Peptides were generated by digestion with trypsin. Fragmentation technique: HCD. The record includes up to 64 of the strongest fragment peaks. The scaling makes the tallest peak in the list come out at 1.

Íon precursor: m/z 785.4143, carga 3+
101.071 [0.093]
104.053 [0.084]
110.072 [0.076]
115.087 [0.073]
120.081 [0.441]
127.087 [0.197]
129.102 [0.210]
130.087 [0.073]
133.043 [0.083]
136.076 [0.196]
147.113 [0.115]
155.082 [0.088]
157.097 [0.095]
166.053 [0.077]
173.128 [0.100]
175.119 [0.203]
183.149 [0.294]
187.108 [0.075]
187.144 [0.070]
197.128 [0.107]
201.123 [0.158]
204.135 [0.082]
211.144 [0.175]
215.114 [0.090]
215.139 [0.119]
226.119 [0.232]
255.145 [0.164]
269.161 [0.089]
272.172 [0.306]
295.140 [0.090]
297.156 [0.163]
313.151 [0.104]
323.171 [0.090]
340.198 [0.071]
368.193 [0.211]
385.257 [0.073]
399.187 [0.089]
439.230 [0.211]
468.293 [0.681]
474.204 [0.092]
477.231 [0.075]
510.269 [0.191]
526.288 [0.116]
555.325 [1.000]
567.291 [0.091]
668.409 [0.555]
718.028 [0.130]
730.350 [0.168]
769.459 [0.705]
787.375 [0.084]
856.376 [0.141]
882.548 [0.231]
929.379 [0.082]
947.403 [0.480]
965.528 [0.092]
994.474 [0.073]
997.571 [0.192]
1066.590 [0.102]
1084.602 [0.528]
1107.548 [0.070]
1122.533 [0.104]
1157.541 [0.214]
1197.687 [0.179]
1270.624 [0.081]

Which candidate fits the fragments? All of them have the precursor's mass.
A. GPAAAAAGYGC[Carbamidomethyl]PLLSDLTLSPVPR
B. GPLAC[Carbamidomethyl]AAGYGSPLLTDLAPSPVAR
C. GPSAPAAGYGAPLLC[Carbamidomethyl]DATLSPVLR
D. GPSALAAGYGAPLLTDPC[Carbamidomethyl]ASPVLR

It's A: GPAAAAAGYGC[Carbamidomethyl]PLLSDLTLSPVPR.

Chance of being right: 0.99
Fragment ions: y1 at 175.12, y2 at 272.17, y4 at 468.29, y5 at 555.33, y6 at 668.41, y7 at 769.46, y8 at 882.55, y9 at 997.57, y10 at 1084.60, y11 at 1197.69, b2 at 155.08, b3 at 226.12, b4 at 297.16, b5 at 368.19, b6 at 439.23, b7 at 510.27, b8 at 567.29, b9 at 730.35, b10 at 787.38, b11 at 947.40, b13 at 1157.54, b14 at 1270.62, y2-NH3 at 255.15, y5-H2O²⁺ at 269.16, y10-H2O at 1066.59, a2 at 127.09, a5 at 340.20, LS-CO internal at 173.13, PL-CO internal at 183.15, LT-CO internal at 187.14, PV internal at 197.13, LS internal at 201.12, PL internal at 211.14, LT internal at 215.14, PLLSD internal at 526.29, immonium C(cam) at 133.04, immonium Y at 136.08